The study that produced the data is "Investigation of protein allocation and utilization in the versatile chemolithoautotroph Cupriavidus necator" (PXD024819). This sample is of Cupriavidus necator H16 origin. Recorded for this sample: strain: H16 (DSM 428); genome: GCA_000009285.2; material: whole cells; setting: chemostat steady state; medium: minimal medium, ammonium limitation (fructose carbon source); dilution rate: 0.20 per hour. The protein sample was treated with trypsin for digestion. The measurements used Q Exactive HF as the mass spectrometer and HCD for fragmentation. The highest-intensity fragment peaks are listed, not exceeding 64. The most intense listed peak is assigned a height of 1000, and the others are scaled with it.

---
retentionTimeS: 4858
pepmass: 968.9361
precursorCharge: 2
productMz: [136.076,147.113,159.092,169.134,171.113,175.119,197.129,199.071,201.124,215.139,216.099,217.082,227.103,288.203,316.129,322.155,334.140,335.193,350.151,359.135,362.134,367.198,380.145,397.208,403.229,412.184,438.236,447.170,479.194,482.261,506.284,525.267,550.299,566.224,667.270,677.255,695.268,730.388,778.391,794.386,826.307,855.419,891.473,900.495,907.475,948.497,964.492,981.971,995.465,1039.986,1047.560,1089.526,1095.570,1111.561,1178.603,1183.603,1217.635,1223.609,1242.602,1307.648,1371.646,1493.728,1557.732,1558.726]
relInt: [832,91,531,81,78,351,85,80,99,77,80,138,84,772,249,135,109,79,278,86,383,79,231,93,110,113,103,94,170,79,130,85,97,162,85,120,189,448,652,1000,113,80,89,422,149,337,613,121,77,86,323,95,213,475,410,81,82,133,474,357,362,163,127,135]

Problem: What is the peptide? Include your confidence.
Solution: N[Deamidated]TYWEMFGLPM[Oxidation]FDLR (confidence 0.98)

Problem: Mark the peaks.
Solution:
794.386 → y6
136.076 → immonium Y
288.203 → y2
964.492 → y8
159.092 → immonium W
1111.561 → y9
1242.602 → y10
730.388 → y6-CH4SO
900.495 → y8-CH4SO
1178.603 → y10-CH4SO
362.134 → b3-H2O
1371.646 → y11
1307.648 → y11-CH4SO
175.119 → y1
1047.560 → y9-CH4SO
350.151 → int(YW)
316.129 → int(WE)
380.145 → b3
695.268 → b5
479.194 → int(YWE)
1493.728 → y12-CH4SO
566.224 → b4
907.475 → y7
217.082 → b2
322.155 → int(YW-CO)
1558.726 → y12 iso1
1557.732 → y12
677.255 → b5-H2O
826.307 → b6
403.229 → y3
550.299 → y4
447.170 → int(WEM)
667.270 → a5
199.071 → b2-H2O
171.113 → int(GL)

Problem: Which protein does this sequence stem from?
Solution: Ribulose bisphosphate carboxylase small subunit, plasmid (cbbS, Q59102), residues 45 to 59; the same sequence is also encoded elsewhere (other genes: 1).

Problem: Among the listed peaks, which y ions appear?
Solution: y1, y2, y3, y4, y6, y7, y8, y9, y10, y11 and y12.